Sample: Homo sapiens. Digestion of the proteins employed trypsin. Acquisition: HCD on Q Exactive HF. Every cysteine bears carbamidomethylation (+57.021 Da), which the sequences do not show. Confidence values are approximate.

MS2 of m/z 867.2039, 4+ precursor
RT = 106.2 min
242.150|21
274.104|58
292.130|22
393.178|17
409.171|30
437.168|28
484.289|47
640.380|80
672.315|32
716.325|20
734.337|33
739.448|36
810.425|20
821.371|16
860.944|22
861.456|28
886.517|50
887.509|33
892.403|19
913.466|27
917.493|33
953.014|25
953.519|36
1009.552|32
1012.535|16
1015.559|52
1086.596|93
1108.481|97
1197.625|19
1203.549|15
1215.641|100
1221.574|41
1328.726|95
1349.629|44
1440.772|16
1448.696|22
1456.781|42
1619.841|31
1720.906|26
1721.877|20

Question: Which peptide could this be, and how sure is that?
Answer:
#1 TGDYPSLSATDIQVLALTYQLEAEFVGVSHLK - 0.99

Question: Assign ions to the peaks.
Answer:
ion	m/z
y11	1215.64
b11	1108.48
y12	1328.73
y10	1086.60
y6	640.38
b3	274.10
y9	1015.56
y8	886.52
y4	484.29
b13	1349.63
y13	1456.78
b12	1221.57
y7	739.45
y17^2+i	953.52
y16^2	917.49
b7	734.34
y18^2	1009.55
y14	1619.84
a4	409.17
b4	437.17
y15	1720.91
y17^2	953.01
b14	1448.70
internal YQ	292.13
y15^2	860.94
internal IQ	242.15
y14^2	810.43
b7-H2O	716.33
y11-H2O	1197.63
b9	892.40
internal TYQ	393.18
b8	821.37
b12-H2O	1203.55

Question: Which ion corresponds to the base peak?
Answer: The annotation at m/z 1215.641 is y11, which stands for the last 11 residues (EAEFVGVSHLK), charge 1+.

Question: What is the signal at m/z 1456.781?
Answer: You are looking at y13 at m/z 1456.781, which corresponds to the last 13 residues (QLEAEFVGVSHLK), charge 1+.